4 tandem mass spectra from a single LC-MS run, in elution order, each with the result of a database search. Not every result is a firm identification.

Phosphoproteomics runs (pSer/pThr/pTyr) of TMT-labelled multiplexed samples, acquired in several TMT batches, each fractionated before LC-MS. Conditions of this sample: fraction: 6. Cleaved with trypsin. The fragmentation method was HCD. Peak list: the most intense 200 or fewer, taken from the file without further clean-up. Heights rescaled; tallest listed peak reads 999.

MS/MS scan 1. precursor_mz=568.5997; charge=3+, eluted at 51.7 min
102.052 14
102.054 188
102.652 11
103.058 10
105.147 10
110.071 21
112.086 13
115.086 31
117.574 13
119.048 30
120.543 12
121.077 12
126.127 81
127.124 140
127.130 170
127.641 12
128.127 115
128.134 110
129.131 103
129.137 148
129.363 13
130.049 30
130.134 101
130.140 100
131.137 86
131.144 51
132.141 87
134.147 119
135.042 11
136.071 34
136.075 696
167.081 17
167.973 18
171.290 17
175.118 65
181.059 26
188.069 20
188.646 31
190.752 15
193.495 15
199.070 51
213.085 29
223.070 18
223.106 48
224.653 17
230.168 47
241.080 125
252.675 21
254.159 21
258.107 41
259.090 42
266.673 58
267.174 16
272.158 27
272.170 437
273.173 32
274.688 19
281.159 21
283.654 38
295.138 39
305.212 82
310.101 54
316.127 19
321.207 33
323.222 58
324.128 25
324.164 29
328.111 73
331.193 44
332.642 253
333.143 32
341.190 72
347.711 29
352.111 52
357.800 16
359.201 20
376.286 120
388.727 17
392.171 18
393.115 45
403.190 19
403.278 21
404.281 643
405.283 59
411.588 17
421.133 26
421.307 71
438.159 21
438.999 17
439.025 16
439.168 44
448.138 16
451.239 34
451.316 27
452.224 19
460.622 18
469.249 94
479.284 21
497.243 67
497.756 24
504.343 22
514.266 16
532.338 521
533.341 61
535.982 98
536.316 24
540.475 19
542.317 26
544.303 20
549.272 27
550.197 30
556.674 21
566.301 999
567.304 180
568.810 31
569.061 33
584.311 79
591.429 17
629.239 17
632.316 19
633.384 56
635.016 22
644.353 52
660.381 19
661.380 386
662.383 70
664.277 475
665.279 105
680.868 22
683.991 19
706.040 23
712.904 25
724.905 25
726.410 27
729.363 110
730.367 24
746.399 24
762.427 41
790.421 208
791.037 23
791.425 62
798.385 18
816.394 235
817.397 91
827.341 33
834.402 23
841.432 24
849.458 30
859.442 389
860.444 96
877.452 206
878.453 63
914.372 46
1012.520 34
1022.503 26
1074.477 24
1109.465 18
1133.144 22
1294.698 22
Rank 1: [TMTpro]-VQEESYPQS[Phospho]PR
Estimated confidence: 0.99
Other candidates: none found
Modifications: a TMTpro tag on the N-terminus and phosphorylation on S9
Chemical formula: C64[13C]7H112N17[15N]2O27P
Peaks accounted for:
ion	m/z
y(5)-H3PO4	566.30
immonium Y	136.08
b(1)	404.28
b(2)	532.34
y(5)	664.28
y(2)	272.17
b(5)-H2O	859.44
b(3)	661.38
y(5)++	332.64
y(7)-H3PO4	816.39
b(4)	790.42
b(5)	877.45
immonium E	102.05
y(5)-H3PO4 iso1	567.30
tag reporter	127.13
tag reporter	129.14
tag reporter	127.12
int(EE-H2O)	241.08
a(1)	376.29
tag reporter	134.15
tag reporter	128.13
tag reporter	128.13
y(6)-H3PO4	729.36
y(5) iso1	665.28
tag reporter	129.13
tag reporter	130.13
tag reporter	130.14
b(5)-H2O iso1	860.44
y(4)-H3PO4	469.25
y(7)-H3PO4 iso1	817.40
tag reporter	132.14
tag reporter	131.14
whole tag	305.21
tag reporter	126.13
y(3)-H3PO4	341.19
b(3) iso1	662.38
y(1)	175.12
b(5) iso1	878.45
b(4) iso1	791.43
b(2) iso1	533.34
b(1) iso1	405.28
a(3)	633.38
b(3)-NH3	644.35
tag reporter	131.14
y(7)	914.37
int(PQS[Phospho])	393.12
y(3)	439.17
int(EE)	259.09
int(QE)	258.11
a(4)	762.43
y(5)-H3PO4++	283.65
y(6)	827.34
y(2) iso1	273.17
y(5)++ iso1	333.14
y(4)-NH3	550.20
a(5)	849.46
b(6)-H2O	1022.50
y(5)-NH3++	324.13
y(6)-H3PO4 iso1	730.37
y(9)-H3PO4	1074.48
a(2)	504.34
y(2)-H2O	254.16
immonium R-NH3	112.09
immonium E iso1	103.06

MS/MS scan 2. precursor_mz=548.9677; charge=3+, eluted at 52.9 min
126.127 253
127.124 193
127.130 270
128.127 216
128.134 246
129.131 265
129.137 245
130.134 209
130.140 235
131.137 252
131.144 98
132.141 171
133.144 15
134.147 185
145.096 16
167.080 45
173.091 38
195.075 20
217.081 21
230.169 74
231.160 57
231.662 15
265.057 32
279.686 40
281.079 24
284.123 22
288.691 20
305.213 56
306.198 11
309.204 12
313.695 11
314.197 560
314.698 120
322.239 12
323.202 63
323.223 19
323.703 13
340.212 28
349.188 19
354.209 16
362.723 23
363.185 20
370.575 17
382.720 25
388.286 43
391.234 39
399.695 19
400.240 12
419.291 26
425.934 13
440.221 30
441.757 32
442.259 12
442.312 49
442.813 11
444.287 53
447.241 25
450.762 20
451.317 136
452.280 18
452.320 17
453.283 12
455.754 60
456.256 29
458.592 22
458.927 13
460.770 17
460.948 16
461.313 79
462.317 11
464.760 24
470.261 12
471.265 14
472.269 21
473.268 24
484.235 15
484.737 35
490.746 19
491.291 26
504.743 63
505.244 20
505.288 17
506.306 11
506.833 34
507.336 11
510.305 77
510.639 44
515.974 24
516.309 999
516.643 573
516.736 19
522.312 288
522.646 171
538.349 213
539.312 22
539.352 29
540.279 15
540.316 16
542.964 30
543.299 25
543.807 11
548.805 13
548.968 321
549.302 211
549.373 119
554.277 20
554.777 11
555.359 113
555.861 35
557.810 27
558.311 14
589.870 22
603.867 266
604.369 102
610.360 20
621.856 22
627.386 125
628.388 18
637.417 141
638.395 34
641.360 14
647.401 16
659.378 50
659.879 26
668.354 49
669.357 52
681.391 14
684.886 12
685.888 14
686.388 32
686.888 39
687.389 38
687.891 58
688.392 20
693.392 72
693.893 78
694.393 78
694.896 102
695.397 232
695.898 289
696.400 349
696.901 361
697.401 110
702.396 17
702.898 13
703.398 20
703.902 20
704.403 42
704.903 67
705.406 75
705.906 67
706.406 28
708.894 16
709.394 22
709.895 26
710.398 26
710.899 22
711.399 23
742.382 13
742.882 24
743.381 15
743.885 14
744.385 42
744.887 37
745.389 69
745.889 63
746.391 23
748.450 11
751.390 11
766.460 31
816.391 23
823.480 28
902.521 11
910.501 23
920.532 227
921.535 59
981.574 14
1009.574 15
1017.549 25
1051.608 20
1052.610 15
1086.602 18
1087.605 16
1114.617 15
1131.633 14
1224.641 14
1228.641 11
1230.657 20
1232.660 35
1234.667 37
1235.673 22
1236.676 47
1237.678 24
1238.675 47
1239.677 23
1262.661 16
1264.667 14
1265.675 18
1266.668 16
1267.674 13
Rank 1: [TMTpro]-RPS[Phospho]PGEVSK[TMTpro]
Estimated confidence: 0.99
Other candidates: none found
Modifications: a TMTpro tag on the N-terminus, phosphorylation on S3 and a TMTpro tag on K9
Chemical formula: C56[13C]14H120N15[15N]4O23P
Peaks accounted for:
ion	m/z
prec-H3PO4+++	516.31
prec-H3PO4+++ iso1	516.64
b(3)-H3PO4++	314.20
prec+++	548.97
tag reporter	127.13
tag reporter	129.13
tag reporter	126.13
tag reporter	131.14
tag reporter	128.13
tag reporter	129.14
tag reporter	130.14
y(6)	920.53
tag reporter	128.13
y(2)	538.35
prec+++ iso1	549.30
tag reporter	130.13
tag reporter	127.12
tag reporter	134.15
tag reporter	132.14
y(3)	637.42
y(1)	451.32
b(3)-H3PO4	627.39
b(3)-H3PO4++ iso1	314.70
tag reporter	131.14
b(1)	461.31
b(6)++	504.74
b(6)-H3PO4++	455.75
y(6) iso1	921.54
b(1)++	231.16
whole tag	305.21
b(2)++	279.69
b(5)-H3PO4++	391.23
int(PS[Phospho])	265.06
y(4)	766.46
prec-H2O+++	542.96
b(5)++	440.22
y(2) iso1	539.35
b(6)-H3PO4++ iso1	456.26
y(5)	823.48
prec-H2O+++ iso1	543.30
b(6)-H3PO4	910.50
b(4)-H3PO4++	362.72
int(PGE)	284.12
b(3)++	363.19
b(6)++ iso1	505.24
b(7)++	554.28
y(8)-H3PO4	1086.60
b(3)-H3PO4 iso1	628.39
y(6)++	460.77
y(1) iso1	452.32
b(7)-H3PO4++	505.29
y(8)-H3PO4 iso1	1087.61
b(1)++ iso1	231.66
tag reporter	133.14
b(7)-H3PO4	1009.57
y(6)-H2O	902.52
b(7)++ iso1	554.78
y(4)-H2O	748.45
b(1) iso1	462.32

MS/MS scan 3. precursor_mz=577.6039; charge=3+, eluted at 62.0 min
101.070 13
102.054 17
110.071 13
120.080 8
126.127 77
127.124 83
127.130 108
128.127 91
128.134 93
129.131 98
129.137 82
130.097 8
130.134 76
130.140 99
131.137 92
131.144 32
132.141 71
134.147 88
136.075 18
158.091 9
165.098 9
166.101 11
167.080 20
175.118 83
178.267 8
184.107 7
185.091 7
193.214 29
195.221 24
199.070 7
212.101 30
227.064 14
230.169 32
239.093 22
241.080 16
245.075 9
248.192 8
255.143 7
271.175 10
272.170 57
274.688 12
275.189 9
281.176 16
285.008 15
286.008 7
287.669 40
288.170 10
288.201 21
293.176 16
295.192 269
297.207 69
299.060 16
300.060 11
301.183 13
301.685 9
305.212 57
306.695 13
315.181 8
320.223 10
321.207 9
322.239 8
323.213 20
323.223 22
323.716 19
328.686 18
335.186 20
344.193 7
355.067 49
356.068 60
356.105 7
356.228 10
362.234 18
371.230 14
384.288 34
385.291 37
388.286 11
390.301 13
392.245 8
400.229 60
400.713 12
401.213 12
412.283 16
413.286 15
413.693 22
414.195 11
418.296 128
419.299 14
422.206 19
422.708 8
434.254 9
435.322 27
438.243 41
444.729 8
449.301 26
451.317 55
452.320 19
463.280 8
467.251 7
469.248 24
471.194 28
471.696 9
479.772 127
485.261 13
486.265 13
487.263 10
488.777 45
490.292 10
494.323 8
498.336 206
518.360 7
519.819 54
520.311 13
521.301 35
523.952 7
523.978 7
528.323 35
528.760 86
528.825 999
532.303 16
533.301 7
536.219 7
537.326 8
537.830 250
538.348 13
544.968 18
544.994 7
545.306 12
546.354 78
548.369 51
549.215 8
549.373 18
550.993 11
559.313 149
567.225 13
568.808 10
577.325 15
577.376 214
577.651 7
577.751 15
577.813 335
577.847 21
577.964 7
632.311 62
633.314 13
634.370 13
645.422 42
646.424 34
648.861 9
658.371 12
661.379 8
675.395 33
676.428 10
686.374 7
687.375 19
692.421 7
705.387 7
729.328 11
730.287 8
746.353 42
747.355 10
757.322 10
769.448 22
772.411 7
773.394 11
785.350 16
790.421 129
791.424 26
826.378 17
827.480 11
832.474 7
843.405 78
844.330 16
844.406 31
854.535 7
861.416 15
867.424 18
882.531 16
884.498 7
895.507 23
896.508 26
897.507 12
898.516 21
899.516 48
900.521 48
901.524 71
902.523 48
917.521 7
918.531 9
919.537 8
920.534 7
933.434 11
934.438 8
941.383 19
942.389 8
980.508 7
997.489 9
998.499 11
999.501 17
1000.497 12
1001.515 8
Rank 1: [TMTpro]-LQEDPNYS[Phospho]PQR
Estimated confidence: 0.98
Other candidates: none found
Modifications: a TMTpro tag on the N-terminus and phosphorylation on S8
Chemical formula: C65[13C]7H113N18[15N]2O27P
Peaks accounted for:
ion	m/z
b(4)	790.42
b(1)	418.30
tag reporter	127.13
tag reporter	130.14
tag reporter	129.13
tag reporter	128.13
tag reporter	131.14
tag reporter	128.13
tag reporter	134.15
y(1)	175.12
tag reporter	127.12
tag reporter	129.14
b(2)	546.35
y(7)-H3PO4	843.41
tag reporter	126.13
tag reporter	130.13
tag reporter	132.14
y(5)-H3PO4	632.31
y(3)	400.23
whole tag	305.21
y(6)-H3PO4	746.35
b(3)	675.40
tag reporter	131.14
y(7)-H3PO4 iso1	844.41
y(7)++	471.19
b(4) iso1	791.42
y(4)-H3PO4	469.25
y(7)	941.38
y(7)-H3PO4++	422.21
immonium Y	136.08
immonium E	102.05
y(6)	844.33
b(1) iso1	419.30
y(5)-H3PO4 iso1	633.31
a(1)	390.30
immonium Q	101.07
y(4)	567.23
b(3)-NH3	658.37
b(4)-NH3	773.39
y(6)-H3PO4 iso1	747.36
y(7)++ iso1	471.70
y(1)-NH3	158.09
y(7) iso1	942.39
y(5)	730.29
b(6)	1001.52
y(7)-H3PO4++ iso1	422.71
y(4)-H2O	549.22
a(2)	518.36
b(4)-H2O	772.41

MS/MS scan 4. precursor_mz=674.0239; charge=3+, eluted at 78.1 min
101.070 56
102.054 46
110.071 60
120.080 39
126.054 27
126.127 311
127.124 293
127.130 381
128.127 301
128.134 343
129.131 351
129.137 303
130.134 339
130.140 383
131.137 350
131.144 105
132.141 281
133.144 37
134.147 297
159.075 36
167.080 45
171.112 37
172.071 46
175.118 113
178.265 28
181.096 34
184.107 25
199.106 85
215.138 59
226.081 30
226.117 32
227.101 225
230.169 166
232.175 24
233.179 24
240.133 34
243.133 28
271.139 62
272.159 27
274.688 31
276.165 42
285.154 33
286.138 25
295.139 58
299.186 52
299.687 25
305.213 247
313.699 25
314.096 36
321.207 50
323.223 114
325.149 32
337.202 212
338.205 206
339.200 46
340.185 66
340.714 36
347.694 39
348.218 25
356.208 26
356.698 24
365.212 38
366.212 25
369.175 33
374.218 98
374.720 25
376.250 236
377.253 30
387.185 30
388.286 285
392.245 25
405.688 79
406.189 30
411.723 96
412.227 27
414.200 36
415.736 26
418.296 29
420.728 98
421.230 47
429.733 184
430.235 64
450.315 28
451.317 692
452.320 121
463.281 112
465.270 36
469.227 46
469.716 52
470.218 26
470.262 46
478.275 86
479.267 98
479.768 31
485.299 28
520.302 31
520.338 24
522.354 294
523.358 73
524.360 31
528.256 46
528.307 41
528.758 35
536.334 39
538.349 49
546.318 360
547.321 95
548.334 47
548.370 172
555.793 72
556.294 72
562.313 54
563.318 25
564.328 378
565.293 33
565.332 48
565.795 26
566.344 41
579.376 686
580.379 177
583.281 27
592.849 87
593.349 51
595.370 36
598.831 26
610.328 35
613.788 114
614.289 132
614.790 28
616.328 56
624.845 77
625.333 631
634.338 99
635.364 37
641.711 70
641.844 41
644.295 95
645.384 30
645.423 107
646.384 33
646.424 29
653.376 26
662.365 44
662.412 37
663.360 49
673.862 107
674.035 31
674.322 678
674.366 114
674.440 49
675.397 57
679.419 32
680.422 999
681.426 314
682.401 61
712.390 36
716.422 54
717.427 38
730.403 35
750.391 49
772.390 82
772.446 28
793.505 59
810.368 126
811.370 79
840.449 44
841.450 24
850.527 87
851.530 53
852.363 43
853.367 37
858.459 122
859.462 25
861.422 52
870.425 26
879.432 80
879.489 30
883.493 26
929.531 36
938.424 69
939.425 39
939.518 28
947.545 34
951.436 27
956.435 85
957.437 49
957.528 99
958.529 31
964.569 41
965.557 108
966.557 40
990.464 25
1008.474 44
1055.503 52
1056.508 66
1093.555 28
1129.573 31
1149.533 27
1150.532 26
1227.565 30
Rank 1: [TMTpro]-ASTPS[Phospho]QVN[Deamidated]GITGAK[TMTpro]
Estimated confidence: 0.50
Other candidates: [TMTpro]-AST[Phospho]PSQVNGITGAK[TMTpro] at M+1 [0.35]; [TMTpro]-ASTPS[Phospho]QVNGITGAK[TMTpro] at M+1 [0.05]
Peaks accounted for for the first candidate:
ion	m/z
y(4)	680.42
y(1)	451.32
y(3)	579.38
tag reporter	130.14
tag reporter	127.13
b(3)	564.33
b(3)-H2O	546.32
tag reporter	129.13
tag reporter	131.14
tag reporter	128.13
tag reporter	130.13
y(4) iso1	681.43
tag reporter	126.13
tag reporter	129.14
tag reporter	128.13
tag reporter	134.15
y(2)	522.35
tag reporter	127.12
tag reporter	132.14
whole tag	305.21
b(1)	376.25
y(3) iso1	580.38
b(5)-H2O	810.37
b(6)-H3PO4	858.46
y(1) iso1	452.32
b(2)	463.28
y(7)	965.56
tag reporter	131.14
b(7)-H3PO4	957.53
b(3)-H2O iso1	547.32
y(6)	850.53
int(TP)	199.11
b(6)	956.44
b(5)-H2O iso1	811.37
y(2) iso1	523.36
b(6)-H2O	938.42
b(7) iso1	1056.51
int(IT)	215.14
y(5)	793.51
immonium Q	101.07
y(6) iso1	851.53
b(7)	1055.50
b(6) iso1	957.44
b(3) iso1	565.33
y(7) iso1	966.56
a(3)	536.33
b(6)-H2O iso1	939.43
int(GI)	171.11
tag reporter	133.14
y(4)-H2O	662.41
y(4)++	340.71
int(TG)	159.08
b(5)-H3PO4	730.40
int(TP-H2O)	181.10
y(7)-H2O	947.55
b(9)-H3PO4	1129.57
y(2) iso2	524.36
b(7)-H3PO4 iso1	958.53
b(1) iso1	377.25
int(N[Deamidated]GIT)	387.19
int(GIT)	272.16
b(6)-H3PO4 iso1	859.46
int(STP)	286.14